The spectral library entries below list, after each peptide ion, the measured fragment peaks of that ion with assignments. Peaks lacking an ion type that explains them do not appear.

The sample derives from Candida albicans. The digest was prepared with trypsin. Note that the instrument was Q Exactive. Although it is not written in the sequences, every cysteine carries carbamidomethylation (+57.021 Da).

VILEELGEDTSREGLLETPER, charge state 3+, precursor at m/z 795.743
```text
175.1192; 2.9% <y1>
185.1649; 13.3% <a2>
213.1598; 10.4% <b2>
215.1391; 3.0% <int. LE-CO>
243.1335; 4.4% <int. LE>
372.1769; 4.1% <int. LEE>
502.2625; 7.4% <y4>
631.3003; 3.9% <y5>
744.3881; 4.6% <y6>
1021.4820; 9.5% <y18-H2O^2>
1043.5388; 2.7% <y9>
1387.7185; 18.8% <y12>
1502.7454; 9.8% <y13>
1631.7898; 7.7% <y14>
1670.8041; 3.9% <y15-H2O>
1688.8082; 53.6% <y15>
1801.8910; 38.5% <y16>
1912.9296; 7.1% <y17-H2O>
1930.9340; 42.4% <y17>
2059.9744; 47.0% <y18>
2173.0632; 100.0% <y19>
```
Match probability: 0.99